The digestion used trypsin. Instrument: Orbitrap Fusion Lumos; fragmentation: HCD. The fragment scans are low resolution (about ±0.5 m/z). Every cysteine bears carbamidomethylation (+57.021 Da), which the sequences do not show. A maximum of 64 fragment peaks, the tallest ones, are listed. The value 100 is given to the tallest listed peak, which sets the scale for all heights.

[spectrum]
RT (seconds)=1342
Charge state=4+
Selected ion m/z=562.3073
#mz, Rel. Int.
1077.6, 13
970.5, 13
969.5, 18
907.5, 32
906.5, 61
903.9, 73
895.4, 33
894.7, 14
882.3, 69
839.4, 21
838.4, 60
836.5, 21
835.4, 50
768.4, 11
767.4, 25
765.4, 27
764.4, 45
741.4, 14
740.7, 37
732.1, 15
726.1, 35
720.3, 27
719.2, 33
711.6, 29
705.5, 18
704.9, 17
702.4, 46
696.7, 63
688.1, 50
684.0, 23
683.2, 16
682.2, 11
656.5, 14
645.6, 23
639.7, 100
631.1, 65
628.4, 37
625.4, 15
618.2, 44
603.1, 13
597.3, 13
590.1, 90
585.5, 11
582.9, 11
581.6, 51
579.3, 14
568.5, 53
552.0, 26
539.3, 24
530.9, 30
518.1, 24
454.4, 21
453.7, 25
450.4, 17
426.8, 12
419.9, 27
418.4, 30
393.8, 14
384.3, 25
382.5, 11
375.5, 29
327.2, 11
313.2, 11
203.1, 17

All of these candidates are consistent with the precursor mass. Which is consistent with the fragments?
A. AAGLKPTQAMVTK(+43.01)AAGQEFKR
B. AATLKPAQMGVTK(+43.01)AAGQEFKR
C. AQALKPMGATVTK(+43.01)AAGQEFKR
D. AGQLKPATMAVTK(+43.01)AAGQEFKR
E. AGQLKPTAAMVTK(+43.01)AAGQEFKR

The answer is A. b and y ions matched: 30 for A, 21 for B, 21 for C, 21 for D and 26 for E.

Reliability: probable, 90%
Peak annotations:
313.2 → b4
384.3 → b8^2+
393.8 → y10^3+
418.4 → y7^2+
419.9 → b9^2+
426.8 → y11^3+
450.4 → y3
539.3 → y9^2+
579.3 → y4
585.5 → b12^2+
590.1 → y10^2+
639.7 → y11^2+
645.6 → y17^3+
683.2 → y18^3+
702.4 → y19^3+
704.9 → y12^2+
726.1 → y20^3+
740.7 → y13^2+
764.4 → y6
765.4 → y6 13C
767.4 → b8
768.4 → b8 13C
835.4 → y7
836.5 → y7 13C
838.4 → b9
839.4 → b9 13C
903.9 → y16^2+
906.5 → y8
907.5 → y8 13C
969.5 → b10
970.5 → b10 13C
1077.6 → y9